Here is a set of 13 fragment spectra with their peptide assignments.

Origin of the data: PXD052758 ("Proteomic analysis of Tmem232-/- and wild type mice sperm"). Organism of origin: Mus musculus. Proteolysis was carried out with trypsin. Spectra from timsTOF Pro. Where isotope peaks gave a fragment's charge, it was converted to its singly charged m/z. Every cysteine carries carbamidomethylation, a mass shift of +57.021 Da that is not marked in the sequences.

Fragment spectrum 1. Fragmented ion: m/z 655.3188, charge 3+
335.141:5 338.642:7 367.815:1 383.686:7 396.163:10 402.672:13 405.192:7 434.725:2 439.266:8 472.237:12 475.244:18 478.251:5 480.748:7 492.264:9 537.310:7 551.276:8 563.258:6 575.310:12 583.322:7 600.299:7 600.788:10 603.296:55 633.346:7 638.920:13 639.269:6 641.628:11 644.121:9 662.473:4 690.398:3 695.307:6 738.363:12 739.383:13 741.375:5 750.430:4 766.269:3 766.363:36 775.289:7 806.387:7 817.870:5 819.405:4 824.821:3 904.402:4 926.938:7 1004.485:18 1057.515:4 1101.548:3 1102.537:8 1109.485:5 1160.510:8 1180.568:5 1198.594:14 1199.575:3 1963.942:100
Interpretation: RGFNQYPPPTLKDDCR (0.90)
PTMs: only the fixed ones | Elemental formula: C85H130N26O26S | Share of listed intensity explained: 54% | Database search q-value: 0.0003 | Order not shown by the fragments: R1-N4, L11-R16
Peaks accounted for: y5-NH3²⁺ = 338.642; b6²⁺ = 383.686; b4 = 475.244; b8²⁺ = 480.748; y9²⁺ = 551.276; a5 = 575.310; b5 = 603.296; b6 = 766.363; y6 = 806.387; y8 = 1004.485; b9 = 1057.515; y9 = 1101.548; y10-H2O = 1180.568; y10 = 1198.594; parent = 1963.942

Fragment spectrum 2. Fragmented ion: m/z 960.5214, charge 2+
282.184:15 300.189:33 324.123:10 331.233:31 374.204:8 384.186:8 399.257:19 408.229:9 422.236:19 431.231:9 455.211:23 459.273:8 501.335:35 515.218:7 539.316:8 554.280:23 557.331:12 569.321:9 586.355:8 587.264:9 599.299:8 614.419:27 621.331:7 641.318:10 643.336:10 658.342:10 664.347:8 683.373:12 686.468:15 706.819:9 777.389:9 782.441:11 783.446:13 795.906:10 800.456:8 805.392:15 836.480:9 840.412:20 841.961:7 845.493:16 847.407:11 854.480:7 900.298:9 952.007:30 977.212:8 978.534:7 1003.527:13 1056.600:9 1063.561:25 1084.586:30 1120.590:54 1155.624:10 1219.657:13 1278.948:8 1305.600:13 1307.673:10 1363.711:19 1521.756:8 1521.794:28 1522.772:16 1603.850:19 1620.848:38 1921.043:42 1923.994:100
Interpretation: VSIVGTGSVGM[+15.9949]ACAIGIIAK (0.99)
PTMs: oxidation on M11 | Elemental formula: C82H146N22O26S2 | Share of listed intensity explained: 43% | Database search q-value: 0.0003 | Order not shown by the fragments: V1-I3, G5-T6, G7-S8, M11-A12, C13-A14, G16-I17, I18-K20
Peaks accounted for: b3-H2O = 282.184; b3 = 300.189; y3 = 331.233; b4 = 399.257; y5 = 501.335; b6-H2O = 539.316; b6 = 557.331; y6 = 614.419; b8-H2O = 683.373; b9-H2O = 782.441; b9 = 800.456; y8 = 845.493; parent-NH3²⁺ = 952.007; y10 = 1063.561; y11 = 1120.590; y12 = 1219.657; y14 = 1363.711; y16 = 1521.794; y17-NH3 = 1603.850; y17 = 1620.848

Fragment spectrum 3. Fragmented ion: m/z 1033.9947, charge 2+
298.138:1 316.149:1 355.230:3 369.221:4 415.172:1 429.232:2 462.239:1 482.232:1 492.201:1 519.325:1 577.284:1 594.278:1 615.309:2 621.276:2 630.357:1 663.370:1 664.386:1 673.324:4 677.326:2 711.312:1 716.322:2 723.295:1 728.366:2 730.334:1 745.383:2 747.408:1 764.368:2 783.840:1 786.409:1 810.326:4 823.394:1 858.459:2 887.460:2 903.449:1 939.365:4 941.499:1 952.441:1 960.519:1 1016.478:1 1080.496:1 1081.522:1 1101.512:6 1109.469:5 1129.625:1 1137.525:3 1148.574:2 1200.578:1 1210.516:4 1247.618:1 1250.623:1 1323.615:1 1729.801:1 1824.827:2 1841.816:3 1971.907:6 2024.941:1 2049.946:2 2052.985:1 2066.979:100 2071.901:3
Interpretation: DSLLWDSLGSQTSSQWTR (0.90)
PTMs: none | Elemental formula: C89H135N25O32 | Share of listed intensity explained: 9% | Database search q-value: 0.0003 | Order not shown by the fragments: D1-L3, S10-T12, S14-Q15, W16-R18
Peaks accounted for: b3-H2O = 298.138; b3 = 316.149; b4 = 429.232; y3 = 462.239; b5 = 615.309; y5 = 677.326; b6 = 730.334; y6 = 764.368; y9 = 1080.496; y10 = 1137.525; y11 = 1250.623

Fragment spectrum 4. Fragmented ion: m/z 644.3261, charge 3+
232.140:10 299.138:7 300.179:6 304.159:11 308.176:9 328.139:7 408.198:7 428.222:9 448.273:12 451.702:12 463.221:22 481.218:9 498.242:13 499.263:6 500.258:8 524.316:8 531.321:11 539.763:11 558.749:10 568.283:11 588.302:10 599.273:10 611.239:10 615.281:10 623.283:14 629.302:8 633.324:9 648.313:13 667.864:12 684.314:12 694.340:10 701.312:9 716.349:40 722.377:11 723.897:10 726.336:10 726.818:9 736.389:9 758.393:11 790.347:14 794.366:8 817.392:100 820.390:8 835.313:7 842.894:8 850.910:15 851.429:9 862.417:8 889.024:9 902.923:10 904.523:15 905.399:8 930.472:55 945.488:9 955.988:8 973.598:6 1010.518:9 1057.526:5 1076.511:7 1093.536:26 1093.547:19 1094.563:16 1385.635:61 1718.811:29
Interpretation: VISFVEYYLTAFHEGR (0.99)
PTMs: none | Elemental formula: C92H131N21O25 | Share of listed intensity explained: 44% | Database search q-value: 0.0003 | Order not shown by the fragments: V1-I2, S3-V5, E6-Y7, A11-F12, H13-E14, G15-R16
Peaks accounted for: y2 = 232.140; internal-SFVE = 463.221; y4-NH3 = 481.218; y4 = 498.242; y11-H2O²⁺ = 684.314; y6 = 716.349; y7 = 817.392; y14-H2O²⁺ = 850.910; y8 = 930.472; y9-NH3 = 1076.511; y9 = 1093.547; y11 = 1385.635; y14 = 1718.811

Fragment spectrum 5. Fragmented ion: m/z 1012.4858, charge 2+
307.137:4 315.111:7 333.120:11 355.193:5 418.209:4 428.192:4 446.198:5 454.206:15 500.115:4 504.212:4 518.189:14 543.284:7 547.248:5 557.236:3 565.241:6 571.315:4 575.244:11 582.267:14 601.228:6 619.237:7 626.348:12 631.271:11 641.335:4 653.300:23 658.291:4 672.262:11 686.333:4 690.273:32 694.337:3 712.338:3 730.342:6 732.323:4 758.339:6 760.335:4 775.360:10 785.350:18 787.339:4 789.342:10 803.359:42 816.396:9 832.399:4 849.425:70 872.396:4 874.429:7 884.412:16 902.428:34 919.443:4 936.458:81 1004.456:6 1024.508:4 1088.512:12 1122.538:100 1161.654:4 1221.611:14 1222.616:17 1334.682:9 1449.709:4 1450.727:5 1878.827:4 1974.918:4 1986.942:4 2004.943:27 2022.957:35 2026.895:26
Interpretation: ATCLEDLVWSPVAQFCK (0.99)
PTMs: only the fixed ones | Elemental formula: C90H138N22O27S2 | Share of listed intensity explained: 71% | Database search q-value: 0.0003 | Order not shown by the fragments: A1-C3, L4-E5, P11-V12, F15-K17
Peaks accounted for: b3-H2O = 315.111; b3 = 333.120; internal-SPVA = 355.193; b4-H2O = 428.192; y3 = 454.206; internal-TCLE = 504.212; internal-CLED = 518.189; a5 = 547.248; b5-H2O = 557.236; y4-NH3 = 565.241; b5 = 575.244; y4 = 582.267; y5 = 653.300; b6-H2O = 672.262; b6 = 690.273; a7 = 775.360; b7-H2O = 785.350; b7 = 803.359; y7-NH3 = 832.399; y7 = 849.425; a8 = 874.429; b8-H2O = 884.412; b8 = 902.428; y8-NH3 = 919.443; y8 = 936.458; b9 = 1088.512; y9 = 1122.538; y10 = 1221.611; y10 13C = 1222.616; y11 = 1334.682; y12 = 1449.709

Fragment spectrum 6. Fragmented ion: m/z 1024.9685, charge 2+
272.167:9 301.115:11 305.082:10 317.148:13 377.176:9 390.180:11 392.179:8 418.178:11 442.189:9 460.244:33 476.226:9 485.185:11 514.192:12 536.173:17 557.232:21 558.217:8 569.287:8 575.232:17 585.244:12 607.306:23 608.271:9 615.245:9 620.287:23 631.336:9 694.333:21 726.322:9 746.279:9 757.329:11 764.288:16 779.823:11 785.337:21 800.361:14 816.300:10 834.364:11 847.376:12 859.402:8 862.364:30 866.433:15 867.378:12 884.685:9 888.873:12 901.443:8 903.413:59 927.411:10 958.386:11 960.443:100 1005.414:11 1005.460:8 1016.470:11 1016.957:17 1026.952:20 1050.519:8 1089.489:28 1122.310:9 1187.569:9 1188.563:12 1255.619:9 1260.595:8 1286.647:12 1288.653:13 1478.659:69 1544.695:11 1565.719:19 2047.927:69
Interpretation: SCGISEEVNIGPWEQDTK (0.90)
PTMs: only the fixed ones | Elemental formula: C86H133N23O33S | Share of listed intensity explained: 32% | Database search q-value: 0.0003 | Order not shown by the fragments: S1-C2, G3-I4, N9-I10, P12-W13, E14-K18
Peaks accounted for: a4 = 390.180; b4 = 418.178; y5 = 620.287; a8 = 834.364; b8 = 862.364; y16²⁺ = 901.443; y7 = 903.413; b9-H2O = 958.386; y8 = 960.443; parent-NH3²⁺ = 1016.470; b10 = 1089.489; y10 = 1187.569; y10 13C = 1188.563; y11 = 1286.647; y13 = 1544.695

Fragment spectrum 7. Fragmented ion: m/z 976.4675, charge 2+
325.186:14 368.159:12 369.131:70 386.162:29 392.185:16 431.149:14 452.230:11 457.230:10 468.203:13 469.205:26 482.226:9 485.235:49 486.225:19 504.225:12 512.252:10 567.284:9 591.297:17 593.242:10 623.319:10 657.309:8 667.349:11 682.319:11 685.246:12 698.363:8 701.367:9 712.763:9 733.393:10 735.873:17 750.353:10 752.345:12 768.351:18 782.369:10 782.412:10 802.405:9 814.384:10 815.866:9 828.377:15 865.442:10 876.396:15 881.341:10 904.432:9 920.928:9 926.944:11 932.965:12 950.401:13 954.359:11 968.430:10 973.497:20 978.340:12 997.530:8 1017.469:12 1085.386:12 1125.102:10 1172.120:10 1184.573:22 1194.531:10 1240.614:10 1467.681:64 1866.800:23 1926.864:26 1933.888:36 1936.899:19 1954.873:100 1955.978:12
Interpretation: QEQVPGEPDPQGVSEVEK (0.90)
PTMs: none | Elemental formula: C82H130N22O33 | Share of listed intensity explained: 24% | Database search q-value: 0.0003 | Order not shown by the fragments: Q1-Q3, P5-G6, P8-V13, S14-K18
Peaks accounted for: internal-QVP = 325.186; b3-H2O = 368.159; b3 = 386.162; b4-NH3 = 468.203; b4 = 485.235; y5 = 591.297; y12²⁺ = 657.309; b7-H2O = 750.353; b7 = 768.351; y11 = 1184.573; y14 = 1467.681

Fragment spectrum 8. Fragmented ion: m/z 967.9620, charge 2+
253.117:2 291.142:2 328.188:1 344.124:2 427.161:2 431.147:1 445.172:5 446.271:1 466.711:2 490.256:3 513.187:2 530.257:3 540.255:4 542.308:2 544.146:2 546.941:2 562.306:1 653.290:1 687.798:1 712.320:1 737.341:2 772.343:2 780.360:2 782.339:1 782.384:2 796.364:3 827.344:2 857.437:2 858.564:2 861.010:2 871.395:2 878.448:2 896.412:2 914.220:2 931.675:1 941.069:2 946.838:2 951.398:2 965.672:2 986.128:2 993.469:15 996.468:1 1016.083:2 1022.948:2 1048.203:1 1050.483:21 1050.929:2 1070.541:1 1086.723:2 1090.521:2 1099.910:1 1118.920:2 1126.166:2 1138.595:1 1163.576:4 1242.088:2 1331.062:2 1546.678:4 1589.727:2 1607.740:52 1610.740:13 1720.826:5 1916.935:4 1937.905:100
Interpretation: DVIPMDTLGPDGYATVDR (0.90)
PTMs: none | Elemental formula: C83H131N21O30S | Share of listed intensity explained: 34% | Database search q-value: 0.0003 | Order not shown by the fragments: D1-V2, P4-T7, D11-A14, T15-R18
Peaks accounted for: b3 = 328.188; y4 = 490.256; b6-H2O = 653.290; b7 = 772.343; y8 = 896.412; y9 = 993.469; y10 = 1050.483; y11 = 1163.576; y15-H2O = 1589.727; y15 = 1607.740; y16 = 1720.826

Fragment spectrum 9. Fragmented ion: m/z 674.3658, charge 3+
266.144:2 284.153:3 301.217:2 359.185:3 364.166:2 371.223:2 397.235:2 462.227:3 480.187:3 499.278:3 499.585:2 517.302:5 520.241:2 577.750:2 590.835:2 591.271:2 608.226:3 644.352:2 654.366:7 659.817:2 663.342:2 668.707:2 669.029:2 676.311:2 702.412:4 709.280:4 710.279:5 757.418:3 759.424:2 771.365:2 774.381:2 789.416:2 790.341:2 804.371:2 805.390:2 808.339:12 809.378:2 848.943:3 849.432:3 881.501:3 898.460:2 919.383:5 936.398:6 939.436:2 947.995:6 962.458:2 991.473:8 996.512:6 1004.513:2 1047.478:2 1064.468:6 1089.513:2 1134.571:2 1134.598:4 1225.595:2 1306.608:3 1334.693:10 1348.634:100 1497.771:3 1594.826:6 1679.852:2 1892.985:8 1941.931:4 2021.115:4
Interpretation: KPVSLYTVHDGAVHTIQR (0.90)
PTMs: none | Elemental formula: C90H145N27O26 | Share of listed intensity explained: 12% | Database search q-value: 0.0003 | Order not shown by the fragments: S4-H9, G11-V13, T15-R18
Peaks accounted for: y4 = 517.302; y5 = 654.366; parent-NH3³⁺ = 668.707; y15²⁺ = 848.943; y8 = 881.501; y16²⁺ = 898.460; y9 = 996.512; y15-NH3 = 1679.852; y17 = 1892.985

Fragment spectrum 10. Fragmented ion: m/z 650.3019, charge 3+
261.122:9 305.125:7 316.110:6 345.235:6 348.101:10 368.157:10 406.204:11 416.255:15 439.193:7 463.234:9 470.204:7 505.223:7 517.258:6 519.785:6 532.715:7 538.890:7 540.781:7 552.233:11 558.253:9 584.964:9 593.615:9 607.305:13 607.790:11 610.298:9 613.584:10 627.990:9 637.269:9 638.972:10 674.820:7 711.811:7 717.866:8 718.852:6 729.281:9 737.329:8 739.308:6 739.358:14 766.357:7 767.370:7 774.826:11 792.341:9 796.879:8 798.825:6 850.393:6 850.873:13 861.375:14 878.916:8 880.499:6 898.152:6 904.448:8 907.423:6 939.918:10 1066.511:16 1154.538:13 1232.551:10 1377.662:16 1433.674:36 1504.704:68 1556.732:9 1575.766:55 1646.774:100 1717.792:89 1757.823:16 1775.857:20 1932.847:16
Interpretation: SSQAAAGYFYDKEDQIR (0.90)
PTMs: none | Elemental formula: C85H125N23O30 | Share of listed intensity explained: 38% | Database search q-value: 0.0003 | Order not shown by the fragments: S1-Q3, G7-Y8, Y10-D14, Q15-R17
Peaks accounted for: internal-GYF = 368.157; y3 = 416.255; internal-AGYF = 439.193; y9²⁺ = 607.305; y15-H2O²⁺ = 878.916; y8 = 1066.511; y11 = 1433.674; y12 = 1504.704; y13 = 1575.766; y14 = 1646.774; y15-NH3 = 1757.823

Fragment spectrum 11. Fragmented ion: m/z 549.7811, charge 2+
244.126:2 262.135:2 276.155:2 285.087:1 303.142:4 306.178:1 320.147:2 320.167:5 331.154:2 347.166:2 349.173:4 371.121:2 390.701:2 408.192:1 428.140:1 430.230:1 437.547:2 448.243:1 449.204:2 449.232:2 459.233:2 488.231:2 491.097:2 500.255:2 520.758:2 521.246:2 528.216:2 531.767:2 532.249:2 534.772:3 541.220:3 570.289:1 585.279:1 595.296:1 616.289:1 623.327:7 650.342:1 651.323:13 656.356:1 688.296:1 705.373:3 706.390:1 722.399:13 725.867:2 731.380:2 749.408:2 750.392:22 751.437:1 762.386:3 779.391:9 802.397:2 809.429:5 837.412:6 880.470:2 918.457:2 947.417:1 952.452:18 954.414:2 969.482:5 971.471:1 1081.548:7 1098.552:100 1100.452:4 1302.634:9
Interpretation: YRPSFVSDK (0.99)
PTMs: none | Elemental formula: C50H75N13O15 | Share of listed intensity explained: 68% | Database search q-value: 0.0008 | Order not shown by the fragments: Y1-R2, P3-F5
Peaks accounted for: y2-H2O = 244.126; y2 = 262.135; b2-NH3 = 303.142; b2 = 320.167; y3 = 349.173; y4-H2O = 430.230; y4 = 448.243; internal-FVSD = 449.204; a5 = 623.327; b5 = 651.323; a6 = 722.399; b6 = 750.392; y7 = 779.391; a7 = 809.429; b7 = 837.412; y8-NH3 = 918.457; b8 = 952.452; parent = 1098.552

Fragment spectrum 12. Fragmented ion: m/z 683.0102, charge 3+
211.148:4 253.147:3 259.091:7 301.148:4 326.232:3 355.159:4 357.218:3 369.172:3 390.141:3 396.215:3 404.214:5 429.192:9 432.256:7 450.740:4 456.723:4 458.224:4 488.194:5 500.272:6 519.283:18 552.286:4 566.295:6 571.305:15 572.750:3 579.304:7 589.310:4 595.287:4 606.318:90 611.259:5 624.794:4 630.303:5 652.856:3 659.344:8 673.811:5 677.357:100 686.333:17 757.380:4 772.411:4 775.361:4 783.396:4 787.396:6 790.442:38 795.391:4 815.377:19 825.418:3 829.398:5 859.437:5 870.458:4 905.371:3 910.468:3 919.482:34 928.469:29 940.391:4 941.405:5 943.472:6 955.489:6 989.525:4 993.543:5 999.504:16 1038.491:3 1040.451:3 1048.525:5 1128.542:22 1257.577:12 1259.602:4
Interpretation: EIDETLNIEAMELTNRR (0.85); alternatively none of these (0.15)
PTMs: none | Elemental formula: C84H143N25O32S | Share of listed intensity explained: 18% | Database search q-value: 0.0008 | Order not shown by the fragments: E1-N7, E9-A10, E12-R17
Peaks accounted for: y13-NH3²⁺ = 772.411; b7 = 815.377; b8-H2O = 910.468; y7 = 919.482; b8 = 928.469; b10 = 1128.542; b11 = 1259.602

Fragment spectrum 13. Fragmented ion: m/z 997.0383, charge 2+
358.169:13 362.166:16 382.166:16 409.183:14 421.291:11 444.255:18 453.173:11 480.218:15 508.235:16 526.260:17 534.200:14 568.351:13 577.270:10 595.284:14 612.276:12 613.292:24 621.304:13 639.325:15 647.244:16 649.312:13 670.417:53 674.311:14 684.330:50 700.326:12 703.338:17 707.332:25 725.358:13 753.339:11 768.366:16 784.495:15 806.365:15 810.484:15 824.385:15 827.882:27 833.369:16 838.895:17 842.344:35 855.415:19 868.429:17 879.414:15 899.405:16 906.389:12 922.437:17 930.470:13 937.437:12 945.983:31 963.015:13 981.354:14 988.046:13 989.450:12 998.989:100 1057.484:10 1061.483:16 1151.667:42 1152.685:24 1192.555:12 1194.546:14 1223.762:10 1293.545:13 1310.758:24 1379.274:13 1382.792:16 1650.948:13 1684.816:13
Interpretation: AAASGPASASAPAAEILLTPAR (0.90)
PTMs: none | Elemental formula: C86H145N25O29 | Share of listed intensity explained: 24% | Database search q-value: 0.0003 | Order not shown by the fragments: A1-G5, P6-A7, S10-A11, P12-I16, T19-R22
Peaks accounted for: b5 = 358.169; y4 = 444.255; b7 = 526.260; b8-H2O = 595.284; b8 = 613.292; y6 = 670.417; b9 = 684.330; b10-H2O = 753.339; b11-H2O = 824.385; parent-H2O²⁺ = 988.046; y11 = 1151.667; b15-H2O = 1192.555